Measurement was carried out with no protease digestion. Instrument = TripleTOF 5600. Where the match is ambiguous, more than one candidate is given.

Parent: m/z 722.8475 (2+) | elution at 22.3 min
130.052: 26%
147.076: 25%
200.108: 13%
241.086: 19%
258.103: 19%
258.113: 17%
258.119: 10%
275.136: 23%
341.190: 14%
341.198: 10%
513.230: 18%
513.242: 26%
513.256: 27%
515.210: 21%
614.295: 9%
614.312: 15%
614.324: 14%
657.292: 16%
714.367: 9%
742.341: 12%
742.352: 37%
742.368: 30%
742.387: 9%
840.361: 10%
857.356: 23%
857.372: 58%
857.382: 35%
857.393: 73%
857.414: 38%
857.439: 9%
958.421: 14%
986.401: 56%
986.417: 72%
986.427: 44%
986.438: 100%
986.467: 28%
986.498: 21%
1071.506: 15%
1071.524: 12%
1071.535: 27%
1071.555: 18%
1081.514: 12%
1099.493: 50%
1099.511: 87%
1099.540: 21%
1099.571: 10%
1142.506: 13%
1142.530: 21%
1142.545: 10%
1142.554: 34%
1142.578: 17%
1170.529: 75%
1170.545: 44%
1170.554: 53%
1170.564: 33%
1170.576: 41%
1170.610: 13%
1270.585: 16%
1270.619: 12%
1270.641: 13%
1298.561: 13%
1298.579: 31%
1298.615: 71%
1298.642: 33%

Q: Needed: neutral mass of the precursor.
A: A neutral mass of 1443.680 Da follows from (m/z − 1.00728) × 2.

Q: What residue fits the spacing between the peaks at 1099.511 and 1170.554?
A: Difference 71.043, in line with alanine (A) (residue mass 71.037).

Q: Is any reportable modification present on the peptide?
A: Yes, list acetylation on the N-terminus.

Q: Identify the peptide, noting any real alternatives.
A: (ac)-AARSWQDELAQQ
Confidence in the match: 99%
Other contenders: nothing close

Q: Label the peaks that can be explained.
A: {"y1-NH3": 130.05, "y1": 147.08, "y2-NH3": 258.11, "y2": 275.14, "b3": 341.19, "b5": 614.31, "a6": 714.37, "b6": 742.37, "b7-NH3": 840.36, "b7": 857.39, "b8": 986.44, "a9": 1071.52, "b9-H2O": 1081.51, "b9": 1099.51, "b10": 1170.55, "a11": 1270.62, "b11": 1298.62}